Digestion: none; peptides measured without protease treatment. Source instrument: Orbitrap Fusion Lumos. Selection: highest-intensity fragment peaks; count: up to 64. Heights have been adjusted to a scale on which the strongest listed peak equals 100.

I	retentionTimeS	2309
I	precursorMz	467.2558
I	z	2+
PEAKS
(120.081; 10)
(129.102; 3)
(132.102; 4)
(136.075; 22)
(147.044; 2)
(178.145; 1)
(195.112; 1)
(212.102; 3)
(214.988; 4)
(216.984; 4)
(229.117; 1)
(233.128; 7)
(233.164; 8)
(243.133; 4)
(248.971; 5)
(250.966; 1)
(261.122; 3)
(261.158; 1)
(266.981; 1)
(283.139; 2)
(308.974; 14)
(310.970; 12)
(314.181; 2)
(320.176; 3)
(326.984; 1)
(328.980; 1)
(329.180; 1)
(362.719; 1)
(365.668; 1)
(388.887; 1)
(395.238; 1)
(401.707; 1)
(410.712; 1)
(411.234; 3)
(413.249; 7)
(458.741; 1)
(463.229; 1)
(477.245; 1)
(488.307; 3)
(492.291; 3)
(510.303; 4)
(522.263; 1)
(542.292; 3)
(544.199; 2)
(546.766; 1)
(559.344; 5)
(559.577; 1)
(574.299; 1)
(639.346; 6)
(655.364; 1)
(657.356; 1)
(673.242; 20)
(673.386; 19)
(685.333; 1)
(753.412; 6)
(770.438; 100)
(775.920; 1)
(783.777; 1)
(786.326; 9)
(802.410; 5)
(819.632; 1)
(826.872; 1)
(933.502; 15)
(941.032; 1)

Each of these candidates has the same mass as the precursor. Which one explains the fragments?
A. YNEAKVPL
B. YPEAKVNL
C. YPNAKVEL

Selected: C, YPNAKVEL. Matched b and y ions per candidate: 4 for A, 6 for B and 9 for C.

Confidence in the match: 99%
Fragment matches:
- 770.438: y7
- 136.075: imm Y
- 673.386: y6
- 933.502: p
- 233.128: a2
- 413.249: internal NAKV
- 639.346: internal PNAKVE
- 753.412: y7-NH3
- 559.344: y5
- 802.410: b7
- 243.133: y2-H2O
- 132.102: y1
- 510.303: internal PNAKV
- 261.122: b2
- 411.234: internal PNAK
- 212.102: internal PN
- 488.307: y4
- 314.181: internal NAK
- 283.139: internal PNA
- 401.707: b7²⁺
- 574.299: b5
- 458.741: p-NH3²⁺
- 229.117: internal VE